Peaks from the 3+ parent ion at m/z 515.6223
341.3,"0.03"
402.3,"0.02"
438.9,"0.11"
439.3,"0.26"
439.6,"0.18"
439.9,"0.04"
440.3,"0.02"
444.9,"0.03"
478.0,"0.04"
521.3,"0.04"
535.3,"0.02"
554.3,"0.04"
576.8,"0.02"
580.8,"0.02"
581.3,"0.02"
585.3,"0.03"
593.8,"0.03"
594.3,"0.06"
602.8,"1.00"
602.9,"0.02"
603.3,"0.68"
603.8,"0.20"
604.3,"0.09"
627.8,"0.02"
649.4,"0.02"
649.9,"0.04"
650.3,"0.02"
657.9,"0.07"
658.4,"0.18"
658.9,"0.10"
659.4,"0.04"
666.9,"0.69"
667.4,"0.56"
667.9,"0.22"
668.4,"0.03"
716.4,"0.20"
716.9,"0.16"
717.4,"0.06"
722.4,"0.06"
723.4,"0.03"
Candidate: LVQPTKRPEGRTY
Conf.: 99%
Lower-ranked matches: none close
PTMs: none
Formula: C68H113N21O20
Theoretical neutral mass: 1543.8471 Da
Error: -1.3 ppm
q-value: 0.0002
Protein match: Enhancer of rudimentary homolog (ERH, P84090)
Protein's organism: Homo sapiens
Measured neutral mass: 1543.845 Da
Matched peaks: {"602.8": "y10 2+", "666.9": "y11 2+", "439.3": "y3", "716.4": "y12 2+", "722.4": "y6", "521.3": "b5-H2O", "723.4": "y6 M+1", "341.3": "b3"}

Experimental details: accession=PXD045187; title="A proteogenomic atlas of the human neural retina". Sample species: Homo sapiens. Recorded for this sample: material: neural retina; clinical group: healthy (no visual impairment). enzyme=chymotrypsin. MS/MS acquired on timsTOF Pro 2. Fragment masses are of low resolution, good to about 0.5 m/z.